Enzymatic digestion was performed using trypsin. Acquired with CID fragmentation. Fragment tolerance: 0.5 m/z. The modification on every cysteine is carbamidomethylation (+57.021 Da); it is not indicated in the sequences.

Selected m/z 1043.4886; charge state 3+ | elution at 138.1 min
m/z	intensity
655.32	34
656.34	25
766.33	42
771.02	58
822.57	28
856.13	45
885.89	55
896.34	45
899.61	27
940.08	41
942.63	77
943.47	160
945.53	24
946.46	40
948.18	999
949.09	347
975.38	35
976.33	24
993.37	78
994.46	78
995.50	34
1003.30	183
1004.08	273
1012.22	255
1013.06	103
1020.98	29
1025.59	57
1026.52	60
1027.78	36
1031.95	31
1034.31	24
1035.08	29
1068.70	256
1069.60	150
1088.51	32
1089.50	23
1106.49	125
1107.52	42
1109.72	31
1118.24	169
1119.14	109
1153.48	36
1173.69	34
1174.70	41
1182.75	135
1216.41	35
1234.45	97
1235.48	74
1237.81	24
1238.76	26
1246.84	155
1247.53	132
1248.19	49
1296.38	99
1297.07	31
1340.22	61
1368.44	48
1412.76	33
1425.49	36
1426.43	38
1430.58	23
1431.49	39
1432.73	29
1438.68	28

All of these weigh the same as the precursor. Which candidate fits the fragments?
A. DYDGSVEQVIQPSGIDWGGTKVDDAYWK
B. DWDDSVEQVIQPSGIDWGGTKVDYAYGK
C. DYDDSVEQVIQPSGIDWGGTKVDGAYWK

Candidate A. Counting the matched b and y ions gives 17 for A, 4 for B and 4 for C.

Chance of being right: 0.99
Labelled peaks: y7 = 896.34, y15++ = 856.13, y16++ = 899.61, y17++ = 948.18, y18++ = 1012.22, y19++ = 1068.70, y20++ = 1118.24, y22++ = 1246.84, y23++ = 1296.38, b7 = 766.33, b9 = 993.37, b10 = 1106.49, b11 = 1234.45, b9-H2O = 975.38, b10-H2O = 1088.51, y18-H2O++ or y18-NH3++ = 1003.30, b11 M+1 = 1235.48